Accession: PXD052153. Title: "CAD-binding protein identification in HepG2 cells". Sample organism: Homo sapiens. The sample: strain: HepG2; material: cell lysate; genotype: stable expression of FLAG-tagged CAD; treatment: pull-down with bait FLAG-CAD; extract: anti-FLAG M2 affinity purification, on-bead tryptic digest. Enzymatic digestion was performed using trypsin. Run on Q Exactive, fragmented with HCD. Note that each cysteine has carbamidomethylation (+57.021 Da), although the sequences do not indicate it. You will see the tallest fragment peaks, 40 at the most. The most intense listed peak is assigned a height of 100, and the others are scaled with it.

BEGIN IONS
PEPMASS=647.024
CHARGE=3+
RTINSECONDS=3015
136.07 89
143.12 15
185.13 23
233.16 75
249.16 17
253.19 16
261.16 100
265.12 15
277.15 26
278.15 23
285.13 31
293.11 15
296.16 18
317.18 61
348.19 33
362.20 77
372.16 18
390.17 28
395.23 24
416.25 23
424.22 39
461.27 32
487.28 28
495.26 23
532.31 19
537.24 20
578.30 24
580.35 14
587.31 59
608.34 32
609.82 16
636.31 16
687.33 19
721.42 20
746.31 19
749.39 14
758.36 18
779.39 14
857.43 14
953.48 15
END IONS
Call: LFYLALPPTVYEAVTKN - 90%
Modified residues: none
Bonds covered: 7 of 16
Protein match: Glucose-6-phosphate 1-dehydrogenase (G6PD, P11413)
Protein positions: 137-153
Protein's organism: Homo sapiens
Termini: one end was not made by the enzyme
What each peak is: y3 362.20 | y4 461.27 | y5 532.31 | y11++ 609.82 | b2 261.16 | b3 424.22 | b5 608.34 | b6 721.42 | a2 233.16 | a5 580.35 | internal-LA 185.13 | internal-YL-CO 249.16 | internal-YE-CO 265.12 | internal-YL 277.15 | internal-PPT-H2O 278.15 | internal-YE 293.11 | internal-PPT 296.16 | internal-YLA 348.19 | internal-PPTV 395.23 | internal-FYLA 495.26 | internal-PPTVYE 687.33 | imm Y 136.07